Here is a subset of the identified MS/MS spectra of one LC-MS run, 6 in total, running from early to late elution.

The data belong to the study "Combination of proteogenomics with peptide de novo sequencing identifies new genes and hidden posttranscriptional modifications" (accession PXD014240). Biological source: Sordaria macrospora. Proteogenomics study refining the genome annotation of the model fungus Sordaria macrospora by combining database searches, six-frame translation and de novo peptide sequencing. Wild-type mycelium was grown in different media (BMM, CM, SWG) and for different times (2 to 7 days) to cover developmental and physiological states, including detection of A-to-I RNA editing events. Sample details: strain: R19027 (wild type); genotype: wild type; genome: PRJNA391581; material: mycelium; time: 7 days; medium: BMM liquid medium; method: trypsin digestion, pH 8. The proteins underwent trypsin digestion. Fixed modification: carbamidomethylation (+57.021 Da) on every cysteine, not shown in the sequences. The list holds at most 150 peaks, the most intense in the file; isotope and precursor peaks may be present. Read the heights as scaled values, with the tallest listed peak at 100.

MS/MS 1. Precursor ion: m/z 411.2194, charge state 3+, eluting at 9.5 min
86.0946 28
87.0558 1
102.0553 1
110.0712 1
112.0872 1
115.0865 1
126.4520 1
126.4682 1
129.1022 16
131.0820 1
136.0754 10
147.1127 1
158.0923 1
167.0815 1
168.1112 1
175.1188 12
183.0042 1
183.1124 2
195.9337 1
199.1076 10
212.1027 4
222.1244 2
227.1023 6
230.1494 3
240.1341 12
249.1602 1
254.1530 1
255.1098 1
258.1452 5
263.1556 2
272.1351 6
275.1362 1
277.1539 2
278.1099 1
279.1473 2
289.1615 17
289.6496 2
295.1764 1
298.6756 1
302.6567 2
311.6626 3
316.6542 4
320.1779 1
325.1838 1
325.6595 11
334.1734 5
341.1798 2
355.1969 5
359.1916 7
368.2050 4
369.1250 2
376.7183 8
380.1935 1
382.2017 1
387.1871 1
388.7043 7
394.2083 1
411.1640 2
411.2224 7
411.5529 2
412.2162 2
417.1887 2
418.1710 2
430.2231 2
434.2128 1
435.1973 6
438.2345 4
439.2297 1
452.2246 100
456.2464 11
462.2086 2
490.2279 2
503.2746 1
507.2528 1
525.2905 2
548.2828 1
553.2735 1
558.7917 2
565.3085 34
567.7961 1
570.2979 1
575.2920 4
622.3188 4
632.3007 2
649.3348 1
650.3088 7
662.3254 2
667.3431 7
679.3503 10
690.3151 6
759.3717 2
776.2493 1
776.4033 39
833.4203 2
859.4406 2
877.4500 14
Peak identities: 175.12 is y1, 289.16 is y2, 452.22 is y3, 565.31 is y4, 679.35 is y5, 776.40 is y6, 388.70 is y6^2, 877.45 is y7, 439.23 is y7^2, 503.27 is y8^2, 567.80 is y9^2, 227.10 is b2, 355.20 is b3, 456.25 is b4, 277.15 is b5^2, 667.34 is b6, 334.17 is b6^2, 158.09 is y1-NH3, 272.14 is y2-NH3, 434.21 is y3-H2O, 435.20 is y3-NH3, 548.28 is y4-NH3, 662.33 is y5-NH3, 759.37 is y6-NH3, 380.19 is y6-NH3^2, 859.44 is y7-H2O, 430.22 is y7-H2O^2, 558.79 is y9-H2O^2, 438.23 is b4-H2O, 649.33 is b6-H2O, 650.31 is b6-NH3, 325.66 is b6-NH3^2, 382.20 is b7-NH3^2, 199.11 is a2, 212.10 is int. PN, 230.15 is int. KT, 240.13 is int. EK-H2O, 258.15 is int. EK, 325.18 is int. PNI, 341.18 is int. EKT-H2O, 359.19 is int. EKT, 86.09 is imm. L/I, 87.06 is imm. N, 102.06 is imm. E, 112.09 is imm. R-NH3, 136.08 is imm. Y
Top candidate: PEKTPNIYNR
Confidence: near certain
Neutral mass: 1230.636 Da

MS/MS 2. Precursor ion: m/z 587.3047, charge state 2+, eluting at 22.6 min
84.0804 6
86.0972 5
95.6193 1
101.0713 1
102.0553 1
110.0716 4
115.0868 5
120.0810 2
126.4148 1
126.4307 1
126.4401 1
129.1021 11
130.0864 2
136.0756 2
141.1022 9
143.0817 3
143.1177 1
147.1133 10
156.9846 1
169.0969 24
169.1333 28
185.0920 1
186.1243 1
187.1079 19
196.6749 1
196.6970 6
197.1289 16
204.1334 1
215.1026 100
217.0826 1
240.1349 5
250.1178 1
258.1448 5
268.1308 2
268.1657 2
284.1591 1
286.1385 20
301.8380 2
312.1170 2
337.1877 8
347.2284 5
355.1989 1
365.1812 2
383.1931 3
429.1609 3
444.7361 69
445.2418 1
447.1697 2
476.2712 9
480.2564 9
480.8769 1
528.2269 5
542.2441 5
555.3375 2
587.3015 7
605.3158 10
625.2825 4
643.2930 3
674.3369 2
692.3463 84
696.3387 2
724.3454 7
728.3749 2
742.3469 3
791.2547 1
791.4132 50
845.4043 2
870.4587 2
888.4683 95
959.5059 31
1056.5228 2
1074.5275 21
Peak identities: 147.11 is y1, 347.23 is y3, 476.27 is y4, 605.32 is y5, 692.35 is y6, 791.41 is y7, 888.47 is y8, 444.74 is y8^2, 959.51 is y9, 480.26 is y9^2, 1074.53 is y10, 215.10 is b2, 286.14 is b3, 383.19 is b4, 129.10 is y1-H2O, 130.09 is y1-NH3, 674.34 is y6-H2O, 870.46 is y8-H2O, 1056.52 is y10-H2O, 268.13 is b3-H2O, 365.18 is b4-H2O, 187.11 is a2, 258.14 is a3, 355.20 is a4, 587.30 is parent^2, 141.10 is int. AP-CO, 169.10 is int. AP, 169.13 is int. PV-CO, 197.13 is int. PV, 217.08 is int. SE, 268.17 is int. APV, 284.16 is int. PVS, 447.17 is int. SEET, 542.24 is int. PVSEE, 643.29 is int. PVSEET, 84.08 is imm. K-NH3, 102.06 is imm. E, 445.24 is y8^2+i
Top candidate: VDAPVSEETVK
Confidence: near certain
Neutral mass: 1172.595 Da

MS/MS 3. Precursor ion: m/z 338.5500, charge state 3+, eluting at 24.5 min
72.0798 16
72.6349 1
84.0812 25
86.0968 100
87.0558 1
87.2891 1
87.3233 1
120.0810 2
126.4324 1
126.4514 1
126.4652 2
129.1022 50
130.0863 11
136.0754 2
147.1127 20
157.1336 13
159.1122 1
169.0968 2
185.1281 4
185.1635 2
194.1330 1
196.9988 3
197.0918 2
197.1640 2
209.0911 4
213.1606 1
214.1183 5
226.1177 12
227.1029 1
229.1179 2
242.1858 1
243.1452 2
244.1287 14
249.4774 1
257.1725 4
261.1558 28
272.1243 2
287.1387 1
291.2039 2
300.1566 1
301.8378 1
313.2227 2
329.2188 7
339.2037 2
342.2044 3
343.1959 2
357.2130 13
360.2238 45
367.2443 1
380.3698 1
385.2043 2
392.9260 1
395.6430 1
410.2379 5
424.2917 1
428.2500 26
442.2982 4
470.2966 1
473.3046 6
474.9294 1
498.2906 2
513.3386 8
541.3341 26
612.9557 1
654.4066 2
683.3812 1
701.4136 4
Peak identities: 147.11 is y1, 261.16 is y2, 360.22 is y3, 473.30 is y4, 701.41 is y6, 185.13 is b2, 313.22 is b3, 428.25 is b4, 541.33 is b5, 129.10 is y1-H2O, 130.09 is y1-NH3, 243.15 is y2-H2O, 244.13 is y2-NH3, 343.20 is y3-NH3, 342.20 is y6-H2O^2, 410.24 is b4-H2O, 157.13 is a2, 513.34 is a5, 185.16 is int. IV-CO, 213.16 is int. IV, 214.12 is int. VN, 229.12 is int. DI, 242.19 is int. LK, 357.21 is int. LKD, 470.30 is int. LKDI, 72.08 is imm. V, 84.08 is imm. K-NH3, 86.10 is imm. L/I, 87.06 is imm. N
Top candidate: ALKDIIVNK
Confidence: near certain
Neutral mass: 1012.628 Da

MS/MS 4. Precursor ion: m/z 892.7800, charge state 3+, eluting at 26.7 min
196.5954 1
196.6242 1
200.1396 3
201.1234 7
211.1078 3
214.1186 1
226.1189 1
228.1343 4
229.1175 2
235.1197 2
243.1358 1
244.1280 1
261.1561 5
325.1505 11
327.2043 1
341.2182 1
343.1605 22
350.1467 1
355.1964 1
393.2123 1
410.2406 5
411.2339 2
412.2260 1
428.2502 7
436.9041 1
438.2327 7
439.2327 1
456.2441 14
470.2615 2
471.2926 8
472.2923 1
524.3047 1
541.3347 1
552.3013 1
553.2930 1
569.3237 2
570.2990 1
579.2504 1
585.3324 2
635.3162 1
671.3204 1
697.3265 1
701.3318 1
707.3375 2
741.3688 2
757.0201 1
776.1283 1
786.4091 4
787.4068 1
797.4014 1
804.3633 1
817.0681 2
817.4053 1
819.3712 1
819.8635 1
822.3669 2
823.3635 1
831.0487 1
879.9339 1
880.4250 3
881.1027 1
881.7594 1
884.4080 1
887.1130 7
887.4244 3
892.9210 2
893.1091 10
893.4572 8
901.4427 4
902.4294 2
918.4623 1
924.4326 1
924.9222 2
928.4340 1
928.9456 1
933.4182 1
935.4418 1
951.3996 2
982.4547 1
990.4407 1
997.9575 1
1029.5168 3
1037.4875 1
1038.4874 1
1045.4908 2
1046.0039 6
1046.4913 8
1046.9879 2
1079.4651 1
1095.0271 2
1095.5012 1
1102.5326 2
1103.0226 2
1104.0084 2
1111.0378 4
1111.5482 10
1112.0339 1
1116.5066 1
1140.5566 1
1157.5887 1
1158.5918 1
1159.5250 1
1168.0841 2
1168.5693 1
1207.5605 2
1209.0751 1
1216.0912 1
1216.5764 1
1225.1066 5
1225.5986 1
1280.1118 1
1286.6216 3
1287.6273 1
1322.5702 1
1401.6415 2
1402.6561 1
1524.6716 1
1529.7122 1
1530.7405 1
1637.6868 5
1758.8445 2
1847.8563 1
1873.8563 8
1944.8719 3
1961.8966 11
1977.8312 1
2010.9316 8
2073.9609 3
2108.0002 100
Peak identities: 261.16 is y2, 471.29 is y4, 585.33 is y5, 786.41 is y7, 901.44 is y8, 1029.52 is y9, 1157.59 is y10, 1286.62 is y11, 1401.64 is y12, 701.33 is y12^2, 1758.84 is y15, 879.93 is y15^2, 1873.86 is y16, 2010.93 is y17, 2108.00 is y18, 1111.04 is y19^2, 229.12 is b2, 343.16 is b3, 456.24 is b4, 569.32 is b5, 918.46 is b8, 1046.49 is b18^2, 244.13 is y2-NH3, 884.41 is y8-NH3, 1140.56 is y10-NH3, 570.30 is y10-H2O^2, 928.43 is y16-H2O^2, 1045.49 is y18-H2O^2, 1046.00 is y18-NH3^2, 1102.53 is y19-NH3^2, 1216.09 is y21-NH3^2, 211.11 is b2-H2O, 325.15 is b3-H2O, 438.23 is b4-H2O, 552.30 is b5-NH3, 393.21 is b7-H2O^2, 2073.96 is b18-H2O, 1037.49 is b18-H2O^2, 1095.03 is b19-NH3^2, 201.12 is a2, 428.25 is a4, 541.33 is a5, 887.11 is parent-NH3^3, 200.14 is int. NI-CO, 214.12 is int. VN, 228.13 is int. NI, 235.12 is int. PH, 341.22 is int. NIL, 350.15 is int. PHD, 579.25 is int. PHDTQ, 707.34 is int. PHDTQK, 439.23 is b4-H2O+i, 472.29 is y4+i, 787.41 is y7+i, 1046.99 is b18^2+i, 1111.55 is y19^2+i, 1158.59 is y10+i, 1287.63 is y11+i, 1402.66 is y12+i
Top candidate: EVNILPHDTQKDEQKN[Deamidated]SNNPLNK
Confidence: very likely
Also possible: EVNILPHDTQKDEQKNSN[Deamidated]NPLNK [long shot]
Neutral mass: 2675.318 Da

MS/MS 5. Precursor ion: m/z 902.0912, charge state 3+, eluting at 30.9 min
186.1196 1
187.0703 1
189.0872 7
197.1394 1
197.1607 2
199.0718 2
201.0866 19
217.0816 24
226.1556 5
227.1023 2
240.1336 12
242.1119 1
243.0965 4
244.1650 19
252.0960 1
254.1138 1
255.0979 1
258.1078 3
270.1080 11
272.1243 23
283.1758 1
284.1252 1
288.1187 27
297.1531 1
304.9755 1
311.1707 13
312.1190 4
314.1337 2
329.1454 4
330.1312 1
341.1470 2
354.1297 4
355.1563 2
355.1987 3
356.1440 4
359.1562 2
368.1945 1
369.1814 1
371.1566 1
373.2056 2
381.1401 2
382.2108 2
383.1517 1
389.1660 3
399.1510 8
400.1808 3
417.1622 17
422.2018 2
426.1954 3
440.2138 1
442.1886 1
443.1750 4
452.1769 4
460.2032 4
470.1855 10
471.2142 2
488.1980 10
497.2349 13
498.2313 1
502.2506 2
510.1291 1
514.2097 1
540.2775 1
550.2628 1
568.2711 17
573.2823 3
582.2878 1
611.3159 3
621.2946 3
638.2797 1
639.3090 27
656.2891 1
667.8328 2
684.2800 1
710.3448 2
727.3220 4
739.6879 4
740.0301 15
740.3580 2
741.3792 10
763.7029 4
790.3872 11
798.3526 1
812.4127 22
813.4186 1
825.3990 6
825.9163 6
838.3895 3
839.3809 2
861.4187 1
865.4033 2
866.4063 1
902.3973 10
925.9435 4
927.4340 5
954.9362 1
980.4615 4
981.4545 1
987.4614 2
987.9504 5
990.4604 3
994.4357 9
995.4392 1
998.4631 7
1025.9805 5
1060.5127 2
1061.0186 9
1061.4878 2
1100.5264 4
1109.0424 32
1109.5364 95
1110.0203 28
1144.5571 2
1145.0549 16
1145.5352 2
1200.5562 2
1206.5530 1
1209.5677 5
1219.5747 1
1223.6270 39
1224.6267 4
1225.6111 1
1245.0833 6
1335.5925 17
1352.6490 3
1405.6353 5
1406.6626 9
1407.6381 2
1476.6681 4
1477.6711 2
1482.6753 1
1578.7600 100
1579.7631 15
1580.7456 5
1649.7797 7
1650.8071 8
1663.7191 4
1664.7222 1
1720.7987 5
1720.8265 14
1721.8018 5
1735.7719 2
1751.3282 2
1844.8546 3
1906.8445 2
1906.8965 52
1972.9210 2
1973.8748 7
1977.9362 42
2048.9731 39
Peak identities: 244.17 is y2, 373.21 is y3, 502.25 is y4, 573.28 is y5, 741.38 is y7, 812.41 is y8, 927.43 is y9, 998.46 is y10, 1223.63 is y12, 1352.65 is y13, 1578.76 is y15, 1649.78 is y16, 825.40 is y16^2, 1720.83 is y17, 1906.90 is y19, 1977.94 is y20, 2048.97 is y21, 1060.51 is y22^2, 1109.04 is y23^2, 1144.56 is y24^2, 217.08 is b2, 288.12 is b3, 417.16 is b4, 488.20 is b5, 656.29 is b7, 727.32 is b8, 798.35 is b9, 226.16 is y2-H2O, 355.20 is y3-H2O, 980.46 is y10-H2O, 1109.54 is y11-NH3, 667.83 is y13-H2O^2, 1100.53 is y23-NH3^2, 1200.56 is y25-NH3^2, 199.07 is b2-H2O, 270.11 is b3-H2O, 399.15 is b4-H2O, 470.19 is b5-H2O, 638.28 is b7-H2O, 189.09 is a2, 389.17 is a4, 460.20 is a5, 187.07 is int. GE, 201.09 is int. EA, 227.10 is int. PE, 240.13 is int. APA, 254.11 is int. AEA-H2O, 258.11 is int. AGE, 272.12 is int. AEA, 284.13 is int. DAP, 311.17 is int. APAA, 312.12 is int. EAE-H2O, 329.15 is int. AAGE, 330.13 is int. EAE, 356.14 is int. PEE, 368.19 is int. PAAAG, 497.23 is int. PAAAGE, 813.42 is y8+i, 1224.63 is y12+i, 1579.76 is y15+i
Top candidate: SEAEAPAAAGEAAPEEPKADAPAAEEPK
Confidence: near certain
Neutral mass: 2703.252 Da

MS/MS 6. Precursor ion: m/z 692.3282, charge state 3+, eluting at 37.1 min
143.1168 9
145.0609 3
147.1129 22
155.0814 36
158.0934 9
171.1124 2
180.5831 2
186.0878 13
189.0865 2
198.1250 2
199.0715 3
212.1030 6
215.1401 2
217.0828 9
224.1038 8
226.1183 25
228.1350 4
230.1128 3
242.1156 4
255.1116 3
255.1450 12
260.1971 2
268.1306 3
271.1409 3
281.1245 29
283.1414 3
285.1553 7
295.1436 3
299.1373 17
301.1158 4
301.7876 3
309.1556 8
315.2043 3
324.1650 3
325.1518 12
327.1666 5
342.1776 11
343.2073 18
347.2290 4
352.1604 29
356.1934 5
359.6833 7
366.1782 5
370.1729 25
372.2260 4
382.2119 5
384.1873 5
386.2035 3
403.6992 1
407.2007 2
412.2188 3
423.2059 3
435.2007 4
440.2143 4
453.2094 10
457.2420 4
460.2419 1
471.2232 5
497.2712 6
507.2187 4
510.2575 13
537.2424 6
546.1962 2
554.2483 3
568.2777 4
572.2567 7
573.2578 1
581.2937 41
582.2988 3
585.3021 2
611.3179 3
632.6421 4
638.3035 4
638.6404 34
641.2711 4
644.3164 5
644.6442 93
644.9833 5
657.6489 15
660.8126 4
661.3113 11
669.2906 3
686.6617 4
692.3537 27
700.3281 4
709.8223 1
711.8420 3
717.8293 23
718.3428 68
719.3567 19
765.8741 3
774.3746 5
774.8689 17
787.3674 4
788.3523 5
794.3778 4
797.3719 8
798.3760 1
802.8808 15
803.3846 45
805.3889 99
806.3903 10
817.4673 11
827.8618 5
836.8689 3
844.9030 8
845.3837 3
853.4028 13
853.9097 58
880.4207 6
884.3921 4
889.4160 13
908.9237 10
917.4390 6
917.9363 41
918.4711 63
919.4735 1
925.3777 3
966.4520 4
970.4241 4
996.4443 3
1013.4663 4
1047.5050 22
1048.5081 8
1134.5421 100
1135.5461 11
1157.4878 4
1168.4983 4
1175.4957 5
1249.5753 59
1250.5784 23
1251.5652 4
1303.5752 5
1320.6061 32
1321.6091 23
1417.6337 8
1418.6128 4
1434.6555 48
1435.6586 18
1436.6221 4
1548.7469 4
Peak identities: 147.11 is y1, 260.20 is y2, 347.23 is y3, 510.26 is y4, 581.29 is y5, 718.34 is y6, 359.68 is y6^2, 805.39 is y7, 918.47 is y8, 1047.51 is y9, 1134.54 is y10, 1249.58 is y11, 1320.61 is y12, 660.81 is y12^2, 1434.66 is y13, 717.83 is y13^2, 774.37 is y14^2, 802.88 is y15^2, 853.40 is y16^2, 917.44 is y18^2, 145.06 is b2, 242.12 is b3, 299.14 is b4, 370.17 is b5, 471.22 is b6, 1157.49 is b13, 787.37 is y7-H2O, 788.35 is y7-NH3, 1303.58 is y12-NH3, 1417.63 is y13-NH3, 765.87 is y14-NH3^2, 794.38 is y15-NH3^2, 844.90 is y16-NH3^2, 880.42 is y17-NH3^2, 908.92 is y18-NH3^2, 224.10 is b3-H2O, 281.12 is b4-H2O, 352.16 is b5-H2O, 453.21 is b6-H2O, 271.14 is a4, 342.18 is a5, 686.66 is parent-NH3^3, 143.12 is int. GI-CO, 155.08 is int. GP, 158.09 is int. NA-CO, 171.11 is int. GI, 186.09 is int. NA, 189.09 is int. SE-CO, 199.07 is int. SE-H2O, 212.10 is int. GPG, 217.08 is int. SE, 226.12 is int. PGA, 228.14 is int. IN, 230.11 is int. GAT, 283.14 is int. GPGA, 285.16 is int. GIN, 301.12 is int. NAD, 327.17 is int. PGAT, 356.19 is int. GINA, 384.19 is int. PGATG, 386.20 is int. TGIN, 497.27 is int. PGATGI, 582.30 is y5+i, 806.39 is y7+i, 919.47 is y8+i, 1048.51 is y9+i, 1135.55 is y10+i, 1250.58 is y11+i, 1321.61 is y12+i, 1435.66 is y13+i
Top candidate: SGPGATGINADSELSHAM[Dioxidation]SIK
Confidence: very likely
Neutral mass: 2073.963 Da